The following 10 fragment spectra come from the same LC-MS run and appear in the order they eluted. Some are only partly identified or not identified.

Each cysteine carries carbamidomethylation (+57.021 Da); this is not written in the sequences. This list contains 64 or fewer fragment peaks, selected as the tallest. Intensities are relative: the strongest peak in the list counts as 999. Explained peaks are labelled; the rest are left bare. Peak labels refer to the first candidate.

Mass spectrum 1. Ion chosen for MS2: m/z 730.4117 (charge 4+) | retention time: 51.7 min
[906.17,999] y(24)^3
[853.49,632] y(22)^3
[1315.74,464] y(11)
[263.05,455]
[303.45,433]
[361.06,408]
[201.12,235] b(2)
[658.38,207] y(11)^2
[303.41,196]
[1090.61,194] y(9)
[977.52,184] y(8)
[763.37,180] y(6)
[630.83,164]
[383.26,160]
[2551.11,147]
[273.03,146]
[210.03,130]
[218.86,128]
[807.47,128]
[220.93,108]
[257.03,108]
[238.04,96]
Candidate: TVSAPVVQTRHEPAKPKLTLFNAQQR with an M+2 precursor (60%)

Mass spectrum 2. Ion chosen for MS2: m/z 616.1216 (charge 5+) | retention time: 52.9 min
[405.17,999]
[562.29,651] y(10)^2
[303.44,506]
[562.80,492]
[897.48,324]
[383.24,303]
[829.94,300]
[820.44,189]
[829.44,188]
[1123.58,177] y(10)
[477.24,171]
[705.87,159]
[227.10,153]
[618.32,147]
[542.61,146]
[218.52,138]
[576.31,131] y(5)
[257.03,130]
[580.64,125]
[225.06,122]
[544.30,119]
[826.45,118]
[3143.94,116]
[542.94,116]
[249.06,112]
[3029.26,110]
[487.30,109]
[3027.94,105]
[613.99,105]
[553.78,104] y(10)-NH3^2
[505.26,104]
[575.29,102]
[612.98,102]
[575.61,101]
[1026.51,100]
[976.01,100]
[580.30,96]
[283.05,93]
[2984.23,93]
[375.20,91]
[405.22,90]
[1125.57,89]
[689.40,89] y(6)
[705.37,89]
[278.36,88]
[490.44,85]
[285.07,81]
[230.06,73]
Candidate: AKTTPPSVYPLAPGSAAQTN(deam)SM(ox)VTLGCLVK (25%); AKTTPPSVYPLAPGSAAQTNSM(ox)VTLGCLVK with an M+1 precursor (20%); AKTTPPSVYPLAPGSAAQ(deam)TNSM(ox)VTLGCLVK (5%)
A deamidated peptide is hard to tell from a heavier isotope of the unmodified one.

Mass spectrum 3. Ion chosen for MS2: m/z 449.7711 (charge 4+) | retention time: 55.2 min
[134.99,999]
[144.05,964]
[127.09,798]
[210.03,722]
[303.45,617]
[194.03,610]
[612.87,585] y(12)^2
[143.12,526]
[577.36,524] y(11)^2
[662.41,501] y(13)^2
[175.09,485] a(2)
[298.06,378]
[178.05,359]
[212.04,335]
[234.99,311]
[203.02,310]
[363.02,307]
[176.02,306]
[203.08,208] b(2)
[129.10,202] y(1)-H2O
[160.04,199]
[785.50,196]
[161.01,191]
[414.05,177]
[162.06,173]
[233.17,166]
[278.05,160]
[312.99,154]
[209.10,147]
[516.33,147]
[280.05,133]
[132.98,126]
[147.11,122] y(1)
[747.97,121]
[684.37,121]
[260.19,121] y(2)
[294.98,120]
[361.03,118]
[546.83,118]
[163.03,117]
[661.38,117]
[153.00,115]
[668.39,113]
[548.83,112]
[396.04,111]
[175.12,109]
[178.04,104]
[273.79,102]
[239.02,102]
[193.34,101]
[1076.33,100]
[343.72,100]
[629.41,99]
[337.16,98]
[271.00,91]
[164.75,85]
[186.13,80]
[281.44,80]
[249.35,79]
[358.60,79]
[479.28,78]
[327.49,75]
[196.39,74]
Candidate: AMVGIVAGGGRIDKPILK with an M+1 precursor (90%)
Modified residues: none
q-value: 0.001
From protein: Large ribosomal subunit protein uL2 (Dvir\GJ12374, B4LDV0)

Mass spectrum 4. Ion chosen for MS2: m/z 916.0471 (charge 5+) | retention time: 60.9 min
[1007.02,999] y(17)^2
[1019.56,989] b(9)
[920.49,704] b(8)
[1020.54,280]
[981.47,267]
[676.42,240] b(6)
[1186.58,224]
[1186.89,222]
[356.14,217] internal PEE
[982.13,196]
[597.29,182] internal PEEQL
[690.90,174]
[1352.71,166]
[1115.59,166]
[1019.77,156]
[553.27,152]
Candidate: HAQLLLEDVPEEQLQQQMESSEPVVTSQTDTRM(ox)NLRNHK with an M+1 precursor (15%); HAQLLLEDVPEEQLQ(deam)QQMESSEPVVTSQTDTRM(ox)NLRNHK (10%); HAQLLLEDVPEEQLQQ(deam)QMESSEPVVTSQTDTRM(ox)NLRNHK (10%); HAQLLLEDVPEEQLQQQ(deam)MESSEPVVTSQTDTRM(ox)NLRNHK (10%)
A deamidated peptide is hard to tell from a heavier isotope of the unmodified one.

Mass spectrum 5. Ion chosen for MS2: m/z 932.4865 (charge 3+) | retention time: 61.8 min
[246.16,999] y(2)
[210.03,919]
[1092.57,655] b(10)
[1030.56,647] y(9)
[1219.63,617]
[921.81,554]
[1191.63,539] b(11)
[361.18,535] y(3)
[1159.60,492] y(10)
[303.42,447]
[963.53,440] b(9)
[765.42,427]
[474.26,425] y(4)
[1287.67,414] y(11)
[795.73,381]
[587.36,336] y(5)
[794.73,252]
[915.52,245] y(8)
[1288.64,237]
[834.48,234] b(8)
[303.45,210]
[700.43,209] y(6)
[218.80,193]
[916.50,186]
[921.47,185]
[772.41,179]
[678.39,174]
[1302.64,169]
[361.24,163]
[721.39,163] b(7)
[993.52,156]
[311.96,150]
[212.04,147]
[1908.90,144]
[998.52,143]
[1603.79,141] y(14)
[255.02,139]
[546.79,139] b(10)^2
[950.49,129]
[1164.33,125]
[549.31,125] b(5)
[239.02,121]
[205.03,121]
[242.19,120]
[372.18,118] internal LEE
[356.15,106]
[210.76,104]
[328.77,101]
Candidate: LLAHNTALEEVSTQQEDSQLLLDAR with an M+1 precursor (99%)
Modified residues: none
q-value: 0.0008
From protein: Uncharacterized protein, isoform A (Dvir\GJ17334, B4LUL4)

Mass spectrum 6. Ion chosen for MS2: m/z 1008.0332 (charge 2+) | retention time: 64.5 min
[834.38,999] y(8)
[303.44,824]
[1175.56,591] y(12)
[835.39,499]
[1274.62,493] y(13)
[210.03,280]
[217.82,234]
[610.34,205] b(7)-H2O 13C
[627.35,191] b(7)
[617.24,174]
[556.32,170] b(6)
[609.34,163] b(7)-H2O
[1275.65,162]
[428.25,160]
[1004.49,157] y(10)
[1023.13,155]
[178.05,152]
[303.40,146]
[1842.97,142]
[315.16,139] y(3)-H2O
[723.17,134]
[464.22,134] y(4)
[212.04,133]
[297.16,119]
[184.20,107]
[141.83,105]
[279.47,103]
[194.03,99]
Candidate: LAQTAAAIVGNGLPMAAMDAK with an M+1 precursor (90%)
Modified residues: none
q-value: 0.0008
From protein: RNA methyltransferase (Dvir\GJ21451, B4LIM1)

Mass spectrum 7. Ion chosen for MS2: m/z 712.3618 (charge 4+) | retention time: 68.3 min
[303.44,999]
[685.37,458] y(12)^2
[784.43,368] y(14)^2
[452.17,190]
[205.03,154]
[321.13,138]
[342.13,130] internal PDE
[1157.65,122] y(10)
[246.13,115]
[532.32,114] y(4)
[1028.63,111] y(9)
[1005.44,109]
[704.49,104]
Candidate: MGKNNVMMVCIPTPDEPKALSMLLR with an M+1 precursor (45%); MGKNN(deam)VMMVCIPTPDEPKALSMLLR (5%); MGKN(deam)NVMMVCIPTPDEPKALSMLLR (5%)
A deamidated peptide is hard to tell from a heavier isotope of the unmodified one.

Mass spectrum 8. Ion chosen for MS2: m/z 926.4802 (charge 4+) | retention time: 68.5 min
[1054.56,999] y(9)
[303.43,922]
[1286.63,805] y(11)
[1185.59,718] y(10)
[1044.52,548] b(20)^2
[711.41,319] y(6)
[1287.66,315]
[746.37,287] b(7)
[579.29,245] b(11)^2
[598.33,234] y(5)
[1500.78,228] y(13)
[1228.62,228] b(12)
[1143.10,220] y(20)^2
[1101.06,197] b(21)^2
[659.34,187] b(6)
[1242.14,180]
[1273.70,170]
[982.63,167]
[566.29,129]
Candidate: SSDKLQSPSNLASTNTNKTLITITMDDLLNSHLK with an M+2 precursor (55%); SSDKLQSPSNLASTNTN(deam)KTLITITMDDLLNSHLK with an M+1 precursor (15%); SSDKLQSPSNLASTN(deam)TNKTLITITMDDLLNSHLK with an M+1 precursor (15%)
A deamidated peptide is hard to tell from a heavier isotope of the unmodified one.
From protein: Uncharacterized protein, isoform A (Dvir\GJ18117, B4M8G5)

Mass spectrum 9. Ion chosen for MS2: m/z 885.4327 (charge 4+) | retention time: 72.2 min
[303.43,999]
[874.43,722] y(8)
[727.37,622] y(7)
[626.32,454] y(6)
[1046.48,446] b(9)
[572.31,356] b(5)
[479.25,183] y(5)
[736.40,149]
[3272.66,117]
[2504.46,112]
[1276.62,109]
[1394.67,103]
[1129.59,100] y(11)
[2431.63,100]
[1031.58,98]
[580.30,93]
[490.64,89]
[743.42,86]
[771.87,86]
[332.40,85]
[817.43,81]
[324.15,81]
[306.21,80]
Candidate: KNDITPFDDPSSLEFLTMKNDAALFTFGSTSK with an M+1 precursor (50%); KNDITPFDDPSSLEFLTMKN(deam)DAALFTFGSTSK (10%)
A deamidated peptide is hard to tell from a heavier isotope of the unmodified one.

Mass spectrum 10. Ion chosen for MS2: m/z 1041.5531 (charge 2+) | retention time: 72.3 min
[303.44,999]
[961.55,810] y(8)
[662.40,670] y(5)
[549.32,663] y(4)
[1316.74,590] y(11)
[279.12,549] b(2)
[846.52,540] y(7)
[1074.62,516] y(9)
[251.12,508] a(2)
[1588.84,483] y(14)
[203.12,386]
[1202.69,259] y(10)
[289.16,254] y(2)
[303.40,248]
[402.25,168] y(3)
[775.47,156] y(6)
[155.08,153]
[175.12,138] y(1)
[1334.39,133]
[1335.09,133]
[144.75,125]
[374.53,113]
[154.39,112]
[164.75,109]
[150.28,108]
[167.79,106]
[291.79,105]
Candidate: FMLTGSQNQIDAILFLNR with an M+1 precursor (99%)
Modified residues: none
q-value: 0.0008

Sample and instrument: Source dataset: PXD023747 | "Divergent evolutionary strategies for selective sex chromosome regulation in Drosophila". The sample was sourced from Drosophila virilis. The study asks how the dosage compensation complex selects X-chromosome binding sites in Drosophila virilis compared with D. melanogaster. FLAG-tagged virilis MSL2 was affinity-purified and its interacting proteins identified by label-free mass spectrometry against FLAG-only control pull-downs, with 4 biological replicates each. Sample details: treatment: FLAG pull-down of MSL2vir-FLAG; extract: anti-FLAG affinity purification, on-bead tryptic digest. Peptides were generated by digestion with trypsin. MS2 spectra: HCD, acquired on Q Exactive HF.